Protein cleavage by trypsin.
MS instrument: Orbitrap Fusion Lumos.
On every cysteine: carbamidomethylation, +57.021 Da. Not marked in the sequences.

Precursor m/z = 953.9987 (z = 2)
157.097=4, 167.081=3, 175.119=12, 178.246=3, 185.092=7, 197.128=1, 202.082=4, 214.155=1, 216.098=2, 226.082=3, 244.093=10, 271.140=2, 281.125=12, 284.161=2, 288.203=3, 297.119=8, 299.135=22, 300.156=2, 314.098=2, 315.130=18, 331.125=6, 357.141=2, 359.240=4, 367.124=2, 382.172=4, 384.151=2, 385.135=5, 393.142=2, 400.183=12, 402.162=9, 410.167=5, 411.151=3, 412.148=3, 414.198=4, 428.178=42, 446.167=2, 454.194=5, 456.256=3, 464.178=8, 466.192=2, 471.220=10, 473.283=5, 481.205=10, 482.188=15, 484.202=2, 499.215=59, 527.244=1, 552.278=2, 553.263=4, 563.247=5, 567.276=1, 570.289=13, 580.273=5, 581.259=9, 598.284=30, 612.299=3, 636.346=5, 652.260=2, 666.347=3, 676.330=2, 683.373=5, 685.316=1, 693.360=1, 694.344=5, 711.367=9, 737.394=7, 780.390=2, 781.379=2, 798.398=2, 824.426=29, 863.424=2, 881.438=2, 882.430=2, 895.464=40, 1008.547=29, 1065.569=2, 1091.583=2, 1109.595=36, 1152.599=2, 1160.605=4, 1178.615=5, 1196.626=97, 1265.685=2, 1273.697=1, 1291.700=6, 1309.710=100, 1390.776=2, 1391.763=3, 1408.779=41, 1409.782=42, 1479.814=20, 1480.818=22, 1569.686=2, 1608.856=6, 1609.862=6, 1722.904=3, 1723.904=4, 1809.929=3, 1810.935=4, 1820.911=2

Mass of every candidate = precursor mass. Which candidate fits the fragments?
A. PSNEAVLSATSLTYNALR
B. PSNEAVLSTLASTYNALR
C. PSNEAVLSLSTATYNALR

(B)

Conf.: confident
Ion assignments:
| m/z | ion |
|---|---|
| 157.097 | a2 |
| 167.081 | b2-H2O |
| 175.119 | y1 |
| 185.092 | b2 |
| 202.082 | internal SN |
| 216.098 | internal NE-CO |
| 226.082 | internal NE-H2O |
| 244.093 | internal NE |
| 271.140 | a3 |
| 281.125 | b3-H2O |
| 288.203 | y2 |
| 297.119 | internal NEA-H2O |
| 299.135 | b3 |
| 300.156 | internal EAV |
| 315.130 | internal NEA |
| 331.125 | internal SNE |
| 359.240 | y3 |
| 400.183 | a4 |
| 402.162 | internal SNEA |
| 410.167 | b4-H2O |
| 411.151 | b4-NH3 |
| 414.198 | internal NEAV |
| 428.178 | b4 |
| 456.256 | y4-NH3 |
| 466.192 | internal STYN |
| 471.220 | a5 |
| 473.283 | y4 |
| 481.205 | b5-H2O |
| 482.188 | b5-NH3 |
| 499.215 | b5 |
| 570.289 | a6 |
| 580.273 | b6-H2O |
| 581.259 | b6-NH3 |
| 598.284 | b6 |
| 636.346 | y5 |
| 683.373 | a7 |
| 693.360 | b7-H2O |
| 694.344 | b7-NH3 |
| 711.367 | b7 |
| 737.394 | y6 |
| 780.390 | b8-H2O |
| 781.379 | b8-NH3 |
| 798.398 | b8 |
| 824.426 | y7 |
| 881.438 | b9-H2O |
| 895.464 | y8 |
| 1008.547 | y9 |
| 1091.583 | y10-H2O |
| 1109.595 | y10 |
| 1152.599 | b12-H2O |
| 1178.615 | y11-H2O |
| 1196.626 | y11 |
| 1291.700 | y12-H2O |
| 1309.710 | y12 |
| 1390.776 | y13-H2O |
| 1391.763 | y13-NH3 |
| 1408.779 | y13 |
| 1409.782 | y13 iso1 |
| 1479.814 | y14 |
| 1480.818 | y14 iso1 |
| 1608.856 | y15 |
| 1609.862 | y15 iso1 |
| 1722.904 | y16 |
| 1723.904 | y16 iso1 |
| 1809.929 | y17 |
| 1810.935 | y17 iso1 |